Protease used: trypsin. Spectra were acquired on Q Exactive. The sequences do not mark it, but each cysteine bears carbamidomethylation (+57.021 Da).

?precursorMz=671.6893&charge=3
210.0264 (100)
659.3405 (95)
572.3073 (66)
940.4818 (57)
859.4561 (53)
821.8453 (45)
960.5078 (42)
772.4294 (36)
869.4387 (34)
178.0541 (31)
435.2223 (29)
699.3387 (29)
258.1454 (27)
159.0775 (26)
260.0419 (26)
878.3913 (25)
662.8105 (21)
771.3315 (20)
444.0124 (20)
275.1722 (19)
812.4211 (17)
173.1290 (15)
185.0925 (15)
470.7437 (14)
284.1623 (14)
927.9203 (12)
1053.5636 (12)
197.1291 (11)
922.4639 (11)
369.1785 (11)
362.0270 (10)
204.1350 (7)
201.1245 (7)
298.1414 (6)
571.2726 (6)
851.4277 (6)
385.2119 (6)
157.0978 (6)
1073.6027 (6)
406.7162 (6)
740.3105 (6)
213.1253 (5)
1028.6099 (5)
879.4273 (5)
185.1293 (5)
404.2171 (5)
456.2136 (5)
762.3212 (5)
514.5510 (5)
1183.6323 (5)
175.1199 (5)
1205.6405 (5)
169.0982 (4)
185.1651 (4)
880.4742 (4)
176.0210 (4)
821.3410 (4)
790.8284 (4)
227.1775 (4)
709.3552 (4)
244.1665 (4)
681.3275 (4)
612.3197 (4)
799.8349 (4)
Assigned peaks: 204.1350: y2 +GK | 275.1722: y3 +A | 404.2171: y4 +E | 572.3073: y6 +PA | 659.3405: y7 +S | 772.4294: y8 +I | 859.4561: y9 +S | 960.5078: y10 +T | 1073.6027: y11 +L | 185.0925: b2 +SP | 284.1623: b3 +V | 385.2119: b4 +T | 571.2726: b6 +GE | 699.3387: b7 +Q | 812.4211: b8 +I | 869.4387: b9 +G | 940.4818: b10 +A | 1053.5636: b11 +L | 258.1454: y3-NH3 | 1183.6323: y13-H2O | 681.3275: b7-H2O | 851.4277: b9-H2O | 922.4639: b10-H2O | 157.0978: a2 | 159.0775: int(TG) | 169.0982: int(PA) | 173.1290: int(VT-CO) | 185.1293: int(AL) | 197.1291: int(PV) | 201.1245: int(VT) | 298.1414: int(PAE) | 369.1785: int(PAEA)
Call: SPVTGEQIGALTSISPAEAGK (very high)
Molecular formula: C86H145N23O32
Theoretical neutral mass: 2012.0426 Da
Error: +1.7 ppm
Share of listed intensity explained: 60%
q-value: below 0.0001
Order not fixed by the main ion series: S1-P2, G5-E6, P16-A17, G20-K21